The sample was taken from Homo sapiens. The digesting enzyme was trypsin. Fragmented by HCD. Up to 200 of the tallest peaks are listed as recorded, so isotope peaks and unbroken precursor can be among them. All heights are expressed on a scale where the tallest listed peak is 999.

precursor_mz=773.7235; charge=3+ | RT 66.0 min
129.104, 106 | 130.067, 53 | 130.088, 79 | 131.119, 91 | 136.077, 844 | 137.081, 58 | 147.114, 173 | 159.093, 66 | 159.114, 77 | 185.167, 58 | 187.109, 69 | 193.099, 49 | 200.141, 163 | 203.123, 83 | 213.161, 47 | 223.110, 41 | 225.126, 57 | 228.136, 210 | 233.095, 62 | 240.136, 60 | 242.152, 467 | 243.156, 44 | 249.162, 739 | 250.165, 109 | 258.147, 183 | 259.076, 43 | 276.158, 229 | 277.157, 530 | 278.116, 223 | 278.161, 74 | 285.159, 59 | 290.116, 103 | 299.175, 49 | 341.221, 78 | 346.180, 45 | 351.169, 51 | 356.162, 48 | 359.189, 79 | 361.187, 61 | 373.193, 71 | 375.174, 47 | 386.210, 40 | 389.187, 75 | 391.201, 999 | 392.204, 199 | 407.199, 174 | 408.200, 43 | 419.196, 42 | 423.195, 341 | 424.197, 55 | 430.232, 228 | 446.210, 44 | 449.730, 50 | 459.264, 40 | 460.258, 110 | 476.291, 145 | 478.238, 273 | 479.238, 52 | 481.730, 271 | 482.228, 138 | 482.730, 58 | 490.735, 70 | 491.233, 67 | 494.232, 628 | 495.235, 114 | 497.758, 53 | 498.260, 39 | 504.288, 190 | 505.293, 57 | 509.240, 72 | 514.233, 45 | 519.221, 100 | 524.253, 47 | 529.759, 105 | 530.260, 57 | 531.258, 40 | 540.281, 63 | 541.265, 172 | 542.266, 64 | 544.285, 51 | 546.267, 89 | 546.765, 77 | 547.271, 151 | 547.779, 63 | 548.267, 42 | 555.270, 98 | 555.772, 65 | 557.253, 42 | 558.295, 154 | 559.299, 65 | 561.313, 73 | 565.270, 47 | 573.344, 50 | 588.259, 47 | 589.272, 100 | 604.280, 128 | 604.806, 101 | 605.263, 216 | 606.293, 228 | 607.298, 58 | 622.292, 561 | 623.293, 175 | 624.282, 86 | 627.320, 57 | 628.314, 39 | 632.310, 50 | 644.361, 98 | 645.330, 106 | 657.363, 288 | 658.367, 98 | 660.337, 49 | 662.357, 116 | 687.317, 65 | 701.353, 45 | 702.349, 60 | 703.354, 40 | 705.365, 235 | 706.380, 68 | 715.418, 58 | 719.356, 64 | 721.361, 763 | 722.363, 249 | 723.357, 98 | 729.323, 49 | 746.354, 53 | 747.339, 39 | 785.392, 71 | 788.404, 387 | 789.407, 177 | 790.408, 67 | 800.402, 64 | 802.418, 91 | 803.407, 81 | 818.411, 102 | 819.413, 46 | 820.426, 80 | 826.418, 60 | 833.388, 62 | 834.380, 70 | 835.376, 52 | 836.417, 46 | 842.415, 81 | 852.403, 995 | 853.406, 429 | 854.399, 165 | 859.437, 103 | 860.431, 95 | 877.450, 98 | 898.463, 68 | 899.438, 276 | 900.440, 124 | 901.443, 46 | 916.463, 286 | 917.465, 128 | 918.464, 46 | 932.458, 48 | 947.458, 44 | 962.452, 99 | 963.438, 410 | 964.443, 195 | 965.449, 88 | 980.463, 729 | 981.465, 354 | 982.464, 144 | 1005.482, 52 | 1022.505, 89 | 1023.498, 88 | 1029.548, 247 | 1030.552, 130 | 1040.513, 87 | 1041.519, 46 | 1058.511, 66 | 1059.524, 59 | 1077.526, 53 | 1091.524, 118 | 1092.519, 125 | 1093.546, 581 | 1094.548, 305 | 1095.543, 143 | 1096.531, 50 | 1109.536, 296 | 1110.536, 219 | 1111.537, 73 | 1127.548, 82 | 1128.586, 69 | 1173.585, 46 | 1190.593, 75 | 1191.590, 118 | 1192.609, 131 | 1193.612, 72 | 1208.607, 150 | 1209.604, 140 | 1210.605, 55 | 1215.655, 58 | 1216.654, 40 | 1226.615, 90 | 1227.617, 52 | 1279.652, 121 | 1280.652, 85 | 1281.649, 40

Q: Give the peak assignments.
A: y1 +K 147.114, y2 +E 276.158, y3 +M[+15.9949] 423.195, y4 +A 494.232, y5 +Q 622.292, y6 +V 721.361, y6^2 361.187, y7 +M 852.403, y8 +Q 980.463, y8^2 490.735, y9 +L 1093.546, y10 +V 1192.609, y11 +S 1279.652, b2 +IY 277.157, b3 +N 391.201, b4 +L 504.288, b5 +G 561.313, b6 +T 662.357, b8 +GT 820.426, b9 +G 877.450, b10 +Y 1040.513, b11 +S 1127.548, b12 +V 1226.615, y1-18 129.104, y1-17 130.088, y2-18 258.147, y4-64 430.232, y5-64 558.295, y5-18 604.280, y5-17 605.263, y6-64 657.363, y7-64 788.404, y8-64 916.463, y8-18 962.452, y8-17 963.438, y8-18^2 481.730, y9-64 1029.548, y11-64 1215.655, y17-18^2 899.438, b3-18 373.193, b5-17 544.285, b6-17 645.330, b7-17 702.349, b8-18 802.418, b8-17 803.407, b9-18 859.437, b10-18 1022.505, b11-18 1109.536, b12-18 1208.607, a2 249.162, a4 476.291, internal SV-28 159.114, internal VL-28 185.167, internal SV 187.109, internal NL-28 200.141, internal VL 213.161, internal NL 228.136, internal LQ 242.152, internal YN 278.116, internal NLG 285.159, internal VQA 299.175, internal VLQ 341.221, internal NLGT 386.210, internal GYSV 407.199, internal VQAM[+15.9949] 446.210, Imm-Y 136.077, Imm-Y+i 137.081, internal LQ+i 243.156, a2+i 250.165, b2+i 278.161, b3+i 392.204, internal GYSV+i 408.200, y3+i 424.197, y8-18^2+i 482.228, y8-18^2+2i 482.730, y8^2+i 491.233, y4+i 495.235, b4+i 505.293, y5-64+i 559.299, y5+i 623.293, y6-64+i 658.367, b7-17+i 703.354, y6+i 722.363, y7-64+i 789.407, y7-64+2i 790.408, y7+i 853.406, y8-64+i 917.465, y8-64+2i 918.464, y8-17+i 964.443, y8-17+2i 965.449, y8+i 981.465, y8+2i 982.464, y9-64+i 1030.552, b10+i 1041.519, y9+i 1094.548, y9+2i 1095.543, b11-18+i 1110.536, b11-18+2i 1111.537, y10+i 1193.612, b12-18+i 1209.604, b12-18+2i 1210.605, y11-64+i 1216.654, b12+i 1227.617, y11+i 1280.652, y11+2i 1281.649

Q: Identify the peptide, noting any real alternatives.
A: IYNLGTGTGYSVLQMVQAM[+15.9949]EK
Match probability: 98%

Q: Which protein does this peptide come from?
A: UDP-glucose 4-epimerase (GALE, Q14376), residues 266 to 286.

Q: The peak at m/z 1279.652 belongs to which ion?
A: What appears at m/z 1279.652 is y11, namely the last 11 residues (SVLQMVQAMEK), charge 1+.

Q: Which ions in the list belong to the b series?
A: b2, b3, b4, b5, b6, b8, b9, b10, b11 and b12.